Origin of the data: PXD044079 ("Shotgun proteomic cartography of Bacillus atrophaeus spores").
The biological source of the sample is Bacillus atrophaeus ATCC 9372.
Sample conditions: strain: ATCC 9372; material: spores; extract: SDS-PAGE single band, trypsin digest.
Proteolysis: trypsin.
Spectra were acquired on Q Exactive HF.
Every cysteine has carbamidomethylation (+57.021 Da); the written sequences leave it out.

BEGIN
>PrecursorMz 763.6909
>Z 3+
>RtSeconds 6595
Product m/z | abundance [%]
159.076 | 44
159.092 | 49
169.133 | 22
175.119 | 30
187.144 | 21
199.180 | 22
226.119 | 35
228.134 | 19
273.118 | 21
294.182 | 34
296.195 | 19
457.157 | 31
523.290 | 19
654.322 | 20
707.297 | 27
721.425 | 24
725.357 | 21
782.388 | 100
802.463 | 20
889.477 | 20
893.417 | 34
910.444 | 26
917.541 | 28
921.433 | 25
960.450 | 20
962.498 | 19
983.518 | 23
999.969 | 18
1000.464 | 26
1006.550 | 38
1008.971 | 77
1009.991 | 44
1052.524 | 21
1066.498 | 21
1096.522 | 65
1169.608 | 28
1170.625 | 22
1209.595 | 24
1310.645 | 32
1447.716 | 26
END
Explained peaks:
b2	159.076
W immonium	159.092
b3	273.118
y2	294.182
int PDED	457.157
y4	523.290
y5	654.322
int PDEDIH	707.297
y6	725.357
y7	782.388
y8-NH3	893.417
y8	910.444
y16^2	960.450
y17-H2O^2	999.969
y17-NH3^2	1000.464
y17^2	1008.971
y9	1096.522
y10	1209.595
y11	1310.645
y12	1447.716
Peptide: SANPDEDIHTLWQGAMTQFK
Posterior probability: 99%
Mass error: -1.0 ppm
Bond coverage: 13 of 19
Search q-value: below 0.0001
Source protein: Hydrolase (BATR1942_15815, A0ABM5M208)
Taxon: Bacillus atrophaeus
Precursor neutral mass: 2288.051 Da